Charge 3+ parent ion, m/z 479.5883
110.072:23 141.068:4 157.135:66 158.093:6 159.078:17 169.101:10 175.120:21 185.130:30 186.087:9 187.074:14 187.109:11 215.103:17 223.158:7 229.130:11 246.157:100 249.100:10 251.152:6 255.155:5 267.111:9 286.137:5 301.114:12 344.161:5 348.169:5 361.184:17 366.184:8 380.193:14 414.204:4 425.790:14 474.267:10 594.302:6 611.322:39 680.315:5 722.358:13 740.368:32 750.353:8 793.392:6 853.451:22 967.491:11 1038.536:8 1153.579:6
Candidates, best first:
- ALVDANLEHIDAR (confidence 99%)
Modified residues: none
Calculated monoisotopic mass: 1435.7419 Da
Protein match: DNA topoisomerase 1 (topA, Q8NTJ8)
Location: 624-636
Protein's organism: Corynebacterium glutamicum
Precursor neutral mass: 1435.743 Da
Order not fixed by the main ion series: A1-L2
Fragment annotation:
110.07 Imm-H
157.14 a2
158.09 y1-NH3
159.08 int(DA-CO)
175.12 y1
185.13 b2
186.09 int(AN)
187.07 int(DA)
187.11 int(VD-CO)
215.10 int(VD)
223.16 int(HI-CO)
229.13 y2-NH3
246.16 y2
249.10 int(EH-H2O)
251.15 int(HI)
267.11 int(EH)
301.11 int(DAN)
344.16 y3-NH3
361.18 y3
380.19 int(LEH)
474.27 y4
594.30 y5-NH3
611.32 y5
722.36 y6-H2O
740.37 y6
853.45 y7
967.49 y8
1038.54 y9
1153.58 y10

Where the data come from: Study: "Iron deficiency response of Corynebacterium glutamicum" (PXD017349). Organism(s): Corynebacterium glutamicum ATCC 13032. Sample conditions: strain: ATCC 13032; genotype: wild type; material: cells; medium: glucose minimal medium; time: late exponential phase; treatment: regular iron; dose: 36 µM iron. Enzyme used for proteolysis: trypsin. The mass spectrometer was TripleTOF 6600.